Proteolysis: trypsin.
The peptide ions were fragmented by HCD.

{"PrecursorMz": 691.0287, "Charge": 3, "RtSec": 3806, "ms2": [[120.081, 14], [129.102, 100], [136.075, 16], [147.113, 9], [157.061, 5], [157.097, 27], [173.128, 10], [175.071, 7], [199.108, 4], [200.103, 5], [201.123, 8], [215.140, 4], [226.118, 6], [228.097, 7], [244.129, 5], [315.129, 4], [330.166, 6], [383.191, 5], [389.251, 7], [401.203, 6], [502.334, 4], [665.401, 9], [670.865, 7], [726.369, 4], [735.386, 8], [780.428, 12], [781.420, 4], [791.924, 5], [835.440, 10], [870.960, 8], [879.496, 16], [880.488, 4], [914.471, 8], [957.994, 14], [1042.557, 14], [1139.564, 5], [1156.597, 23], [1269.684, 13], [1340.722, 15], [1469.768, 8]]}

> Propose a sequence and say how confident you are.
GVSSASLEALNYVDYLNKK (prob. 0.99)

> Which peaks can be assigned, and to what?
129.102 (a2), 136.075 (Y immonium), 147.113 (y1), 157.061 (internal-SS-H2O), 157.097 (b2), 173.128 (internal-SL-CO), 175.071 (internal-SS), 201.123 (internal-SL), 226.118 (b3-H2O), 244.129 (b3), 330.166 (internal-SLE), 389.251 (y3), 401.203 (internal-ASLE), 502.334 (y4), 665.401 (y5), 670.865 (y11^2), 735.386 (y12^2), 780.428 (y6), 791.924 (y13^2), 835.440 (y14^2), 870.960 (y15^2), 879.496 (y7), 914.471 (y16^2), 957.994 (y17^2), 1042.557 (y8), 1139.564 (y9-NH3), 1156.597 (y9), 1269.684 (y10), 1340.722 (y11), 1469.768 (y12)

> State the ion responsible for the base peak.
The ion at m/z 129.102 is a2, corresponding to the first 2 residues (GV), charge 1+, minus CO.

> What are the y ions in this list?
y1, y3, y4, y5, y6, y7, y8, y9, y10, y11, y12, y13, y14, y15, y16 and y17.